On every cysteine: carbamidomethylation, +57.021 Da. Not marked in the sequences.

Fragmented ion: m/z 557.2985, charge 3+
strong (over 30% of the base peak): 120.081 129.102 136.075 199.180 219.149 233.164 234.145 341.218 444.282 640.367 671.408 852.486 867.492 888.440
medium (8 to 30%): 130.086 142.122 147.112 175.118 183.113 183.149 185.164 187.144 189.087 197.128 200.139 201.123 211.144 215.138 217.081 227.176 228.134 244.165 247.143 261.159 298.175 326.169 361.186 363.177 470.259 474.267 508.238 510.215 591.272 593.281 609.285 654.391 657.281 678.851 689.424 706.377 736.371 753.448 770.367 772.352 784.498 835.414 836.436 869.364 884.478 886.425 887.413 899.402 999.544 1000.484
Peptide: DTKYTYNINLPISK - very high
Theoretical neutral mass: 1668.8723 Da
Precursor mass error: +0.8 ppm
Bond coverage: 9 of 13
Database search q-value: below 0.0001
Measured neutral mass: 1668.874 Da
Residues whose order the peaks leave open: D1-T2, K3-Y4, N9-L10, P11-I12
Peak labels: y1-H2O = 129.10; y1-NH3 = 130.09; immonium Y = 136.08; y1 = 147.11; a2 = 189.09; b2 = 217.08; y2 = 234.15; PIS internal = 298.18; y4 = 444.28; b4 = 508.24; b5-H2O = 591.27; b5 = 609.29; y6-NH3 = 654.39; y6 = 671.41; b6 = 772.35; y7 = 784.50; b7-NH3 = 869.36
Looks chimeric with: FVNLGIEPPK, charge 2, m/z 557.32; its peaks: y2 = 244.17; b2 = 247.14; y3 = 341.22; b3 = 361.19; y4 = 470.26; b4 = 474.27; y6 = 640.37; y7 = 753.45; y8 = 867.49

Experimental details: organism=Nasonia vitripennis. Enzyme used for proteolysis: trypsin. The experiment used Q Exactive HF as its mass spectrometer.